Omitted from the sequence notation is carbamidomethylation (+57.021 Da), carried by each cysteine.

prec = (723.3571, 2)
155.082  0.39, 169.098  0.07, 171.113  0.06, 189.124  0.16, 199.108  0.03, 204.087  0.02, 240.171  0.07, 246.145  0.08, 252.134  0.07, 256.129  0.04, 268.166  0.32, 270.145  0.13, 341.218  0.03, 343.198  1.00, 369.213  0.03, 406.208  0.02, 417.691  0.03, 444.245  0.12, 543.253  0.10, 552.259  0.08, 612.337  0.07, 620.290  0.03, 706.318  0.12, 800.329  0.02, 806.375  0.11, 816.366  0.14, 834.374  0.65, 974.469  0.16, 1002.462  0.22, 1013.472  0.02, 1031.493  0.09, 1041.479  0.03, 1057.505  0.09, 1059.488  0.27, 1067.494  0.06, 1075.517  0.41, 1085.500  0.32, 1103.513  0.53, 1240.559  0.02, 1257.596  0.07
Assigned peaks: 189.124 = y2 +LG | 246.145 = y3 +G | 343.198 = y4 +P | 444.245 = y5 +T | 612.337 = y7 +PA | 543.253 = b4 | 706.318 = b5 +Y | 834.374 = b6 +Q | 417.691 = b6^2 | 1002.462 = b8 +PA | 1103.513 = b9 +T | 552.259 = b9^2 | 1257.596 = b11 +PG | 171.113 = y2-18 | 816.366 = b6-18 | 1085.500 = b9-18 | 1240.559 = b11-17 | 620.290 = b11-18^2 | 806.375 = a6 | 974.469 = a8 | 1075.517 = a9 | 155.082 = internal-PG | 169.098 = internal-PA | 199.108 = internal-TP | 252.134 = internal-PAT-18 | 256.129 = internal-TPG | 268.166 = internal-PGL | 270.145 = internal-PAT | 369.213 = internal-TPGL
Rank 1: QREEYQPATPGLG
How sure: firm
PTMs: none; Chemical formula: C62H96N18O22; Error: +3.4 ppm; Explained intensity: 88%; Cleavages seen: 7 of 12; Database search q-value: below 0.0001; Measured neutral mass: 1444.700 Da; Stretches of unproven order: Q1-E4, P7-A8, L12-G13

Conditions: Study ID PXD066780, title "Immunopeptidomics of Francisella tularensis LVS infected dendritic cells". Digestion protocol: none (no protease). The measurements were made on Q Exactive.